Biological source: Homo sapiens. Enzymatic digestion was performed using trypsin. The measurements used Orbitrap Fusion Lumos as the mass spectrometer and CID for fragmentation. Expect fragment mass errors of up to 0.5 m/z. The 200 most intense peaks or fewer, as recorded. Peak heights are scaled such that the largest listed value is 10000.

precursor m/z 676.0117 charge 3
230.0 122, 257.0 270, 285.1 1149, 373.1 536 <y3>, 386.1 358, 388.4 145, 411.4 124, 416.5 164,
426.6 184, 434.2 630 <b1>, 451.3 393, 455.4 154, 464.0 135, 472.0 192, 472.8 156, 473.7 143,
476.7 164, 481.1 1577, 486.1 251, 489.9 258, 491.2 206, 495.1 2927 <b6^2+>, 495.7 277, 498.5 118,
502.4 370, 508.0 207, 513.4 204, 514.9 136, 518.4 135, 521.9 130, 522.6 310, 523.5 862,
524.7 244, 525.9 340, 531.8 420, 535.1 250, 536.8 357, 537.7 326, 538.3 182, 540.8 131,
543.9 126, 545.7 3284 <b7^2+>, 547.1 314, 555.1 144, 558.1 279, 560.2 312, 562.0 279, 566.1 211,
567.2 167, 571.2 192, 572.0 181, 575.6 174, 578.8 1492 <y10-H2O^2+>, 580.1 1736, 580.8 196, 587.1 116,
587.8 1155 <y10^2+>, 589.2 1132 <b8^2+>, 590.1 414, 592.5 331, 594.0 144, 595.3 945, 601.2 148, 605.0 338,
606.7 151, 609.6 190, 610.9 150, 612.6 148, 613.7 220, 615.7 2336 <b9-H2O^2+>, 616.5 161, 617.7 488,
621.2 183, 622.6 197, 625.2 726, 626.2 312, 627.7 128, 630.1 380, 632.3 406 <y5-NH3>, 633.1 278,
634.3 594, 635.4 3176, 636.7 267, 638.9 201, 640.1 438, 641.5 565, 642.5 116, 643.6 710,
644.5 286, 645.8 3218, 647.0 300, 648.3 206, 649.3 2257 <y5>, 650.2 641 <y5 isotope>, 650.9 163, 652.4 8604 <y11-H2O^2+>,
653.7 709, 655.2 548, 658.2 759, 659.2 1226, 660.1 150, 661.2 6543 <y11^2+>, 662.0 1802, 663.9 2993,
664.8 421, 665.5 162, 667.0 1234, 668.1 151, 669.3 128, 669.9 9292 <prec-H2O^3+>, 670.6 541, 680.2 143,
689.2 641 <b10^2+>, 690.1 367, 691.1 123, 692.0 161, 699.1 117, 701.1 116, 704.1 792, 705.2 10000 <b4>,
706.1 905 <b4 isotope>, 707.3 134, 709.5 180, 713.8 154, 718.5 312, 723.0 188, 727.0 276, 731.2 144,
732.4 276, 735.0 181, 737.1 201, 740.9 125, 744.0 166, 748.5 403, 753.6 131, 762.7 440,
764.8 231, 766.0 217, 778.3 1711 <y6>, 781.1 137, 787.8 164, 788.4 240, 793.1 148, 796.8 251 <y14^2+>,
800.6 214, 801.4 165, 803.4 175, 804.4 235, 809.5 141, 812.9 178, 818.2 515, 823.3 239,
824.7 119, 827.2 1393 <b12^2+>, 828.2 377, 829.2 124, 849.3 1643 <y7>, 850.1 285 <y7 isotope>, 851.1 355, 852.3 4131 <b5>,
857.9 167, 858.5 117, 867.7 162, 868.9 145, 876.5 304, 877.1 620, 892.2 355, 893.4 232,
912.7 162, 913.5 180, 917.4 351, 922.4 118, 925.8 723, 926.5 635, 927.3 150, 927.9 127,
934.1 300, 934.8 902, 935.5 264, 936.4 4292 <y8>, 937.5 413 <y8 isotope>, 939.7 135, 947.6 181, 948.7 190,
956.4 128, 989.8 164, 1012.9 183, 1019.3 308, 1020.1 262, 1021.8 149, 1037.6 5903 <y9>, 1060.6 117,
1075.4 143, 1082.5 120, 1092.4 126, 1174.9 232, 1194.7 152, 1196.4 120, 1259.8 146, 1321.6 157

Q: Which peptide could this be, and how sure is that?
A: [+304.2071]-EGVDFHTSAEFEVVR
Probability: 0.99